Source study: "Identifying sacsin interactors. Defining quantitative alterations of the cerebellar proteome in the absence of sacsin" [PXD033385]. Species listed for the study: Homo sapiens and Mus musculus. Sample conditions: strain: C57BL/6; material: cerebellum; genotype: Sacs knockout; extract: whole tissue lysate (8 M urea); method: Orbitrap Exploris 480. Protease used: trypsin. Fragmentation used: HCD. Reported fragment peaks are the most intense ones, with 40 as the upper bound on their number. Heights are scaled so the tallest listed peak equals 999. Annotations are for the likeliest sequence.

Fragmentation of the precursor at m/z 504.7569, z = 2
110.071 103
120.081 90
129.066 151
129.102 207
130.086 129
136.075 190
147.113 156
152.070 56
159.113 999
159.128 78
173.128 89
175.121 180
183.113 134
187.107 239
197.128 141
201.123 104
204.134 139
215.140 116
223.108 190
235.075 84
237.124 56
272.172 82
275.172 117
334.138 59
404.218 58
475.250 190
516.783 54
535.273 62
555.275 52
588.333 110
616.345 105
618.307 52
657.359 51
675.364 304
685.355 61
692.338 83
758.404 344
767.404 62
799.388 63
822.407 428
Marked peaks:
147.113: y1 +K
204.134: y2 +G
275.172: y3 +A
404.218: y4 +E
475.250: y5 +A
588.333: y6 +L
675.364: y7 +S
822.407: y8 +M[Oxidation]
187.107: b2 +SV
334.138: b3 +M[Oxidation]
129.102: y1-H2O
130.086: y1-NH3
657.359: y7-H2O
758.404: y8-CH4SO
159.113: a2
129.066: int(AG)
173.128: int(SL-CO)
183.113: int(SL-H2O)
201.123: int(SL)
235.075: int(M[Oxidation]S)
Suggested sequence: SVM[Oxidation]SLAEAGK
Posterior probability: 99%
Chemical formula: C41H73N11O16S
Calculated monoisotopic mass: 1007.4957 Da
Share of listed intensity explained: 69%
Backbone bonds with an ion: 8 of 9
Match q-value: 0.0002
Stretches of unproven order: S1-V2